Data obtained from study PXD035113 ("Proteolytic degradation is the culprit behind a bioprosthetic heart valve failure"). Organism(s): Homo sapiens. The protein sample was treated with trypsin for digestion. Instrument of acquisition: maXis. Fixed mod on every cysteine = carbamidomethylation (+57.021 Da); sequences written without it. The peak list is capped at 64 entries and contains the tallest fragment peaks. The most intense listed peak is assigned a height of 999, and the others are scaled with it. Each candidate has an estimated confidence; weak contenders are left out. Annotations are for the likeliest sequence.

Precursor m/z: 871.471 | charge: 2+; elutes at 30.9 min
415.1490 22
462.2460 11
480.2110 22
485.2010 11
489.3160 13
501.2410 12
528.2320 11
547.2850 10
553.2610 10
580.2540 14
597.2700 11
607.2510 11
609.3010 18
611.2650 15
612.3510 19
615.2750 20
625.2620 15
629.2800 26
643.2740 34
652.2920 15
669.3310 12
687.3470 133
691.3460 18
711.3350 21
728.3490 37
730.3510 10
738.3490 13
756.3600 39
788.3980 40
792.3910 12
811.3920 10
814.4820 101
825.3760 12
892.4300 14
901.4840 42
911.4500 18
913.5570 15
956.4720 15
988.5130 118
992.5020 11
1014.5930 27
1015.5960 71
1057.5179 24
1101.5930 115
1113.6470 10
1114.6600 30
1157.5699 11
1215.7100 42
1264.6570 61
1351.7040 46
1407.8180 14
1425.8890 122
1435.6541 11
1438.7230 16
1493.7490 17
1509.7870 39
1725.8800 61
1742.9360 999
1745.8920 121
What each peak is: 489.32 -> y4+ | 814.48 -> y7+ +PVE | 913.56 -> y8+ +V | 1014.59 -> y9+ +T | 415.15 -> b4+ | 528.23 -> b5+ +I | 629.28 -> b6+ +T | 728.35 -> b7+ +V | 1407.82 -> y13-NH3+ | 611.27 -> b6-H2O+ | 811.39 -> b8-H2O+
Putative peptide: DSDPITVTVPVEVSRK
Confidence: 90%
Modifications: none
Chemical formula: C75H128N20O27
Intensity explained: 10%
Cleavages seen: 7 of 15
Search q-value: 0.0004
Protein: Clusterin (CLU, P10909)
Residues: 411-426
Protein's organism: Homo sapiens
Peptide ends: one end was not made by the enzyme